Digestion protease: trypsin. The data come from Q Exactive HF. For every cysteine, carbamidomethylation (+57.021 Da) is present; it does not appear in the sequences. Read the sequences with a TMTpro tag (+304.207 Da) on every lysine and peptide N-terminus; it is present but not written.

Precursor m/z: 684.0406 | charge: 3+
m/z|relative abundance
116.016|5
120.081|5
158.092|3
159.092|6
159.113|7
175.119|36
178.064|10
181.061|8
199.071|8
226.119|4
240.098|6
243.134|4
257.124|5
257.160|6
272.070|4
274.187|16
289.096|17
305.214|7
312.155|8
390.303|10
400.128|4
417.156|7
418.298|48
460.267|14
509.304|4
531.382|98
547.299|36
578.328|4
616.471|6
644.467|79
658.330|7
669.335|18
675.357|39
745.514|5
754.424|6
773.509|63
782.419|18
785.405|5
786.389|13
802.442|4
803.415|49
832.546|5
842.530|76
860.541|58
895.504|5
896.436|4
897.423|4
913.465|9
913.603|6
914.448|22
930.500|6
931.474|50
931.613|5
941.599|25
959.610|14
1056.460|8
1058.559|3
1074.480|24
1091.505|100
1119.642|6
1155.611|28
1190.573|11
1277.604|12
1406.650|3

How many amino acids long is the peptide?
Residues: 14.

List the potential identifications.
1. ILLESVCQQQSWVR 0.99

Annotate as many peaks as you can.
175.119 y1, 274.187 y2, 460.267 y3, 547.299 y4, 675.357 y5, 803.415 y6, 931.474 y7, 1091.505 y8, 1190.573 y9, 1277.604 y10, 1406.650 y11, 418.298 b1, 531.382 b2, 644.467 b3, 773.509 b4, 860.541 b5, 959.610 b6, 1119.642 b7, 158.092 y1-NH3, 257.160 y2-NH3, 658.330 y5-NH3, 785.405 y6-H2O, 786.389 y6-NH3, 913.465 y7-H2O, 914.448 y7-NH3, 1074.480 y8-NH3, 842.530 b5-H2O, 941.599 b6-H2O, 390.303 a1, 616.471 a3, 745.514 a4, 832.546 a5, 931.613 a6, 243.134 int LE, 257.124 int QQ, 289.096 int CQ, 417.156 int CQQ, 159.092 immonium W, 305.214 intact tag

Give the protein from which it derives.
RAS protein activator like 2 (Rasal2, A0A8I6ABU3), residues 52 to 65.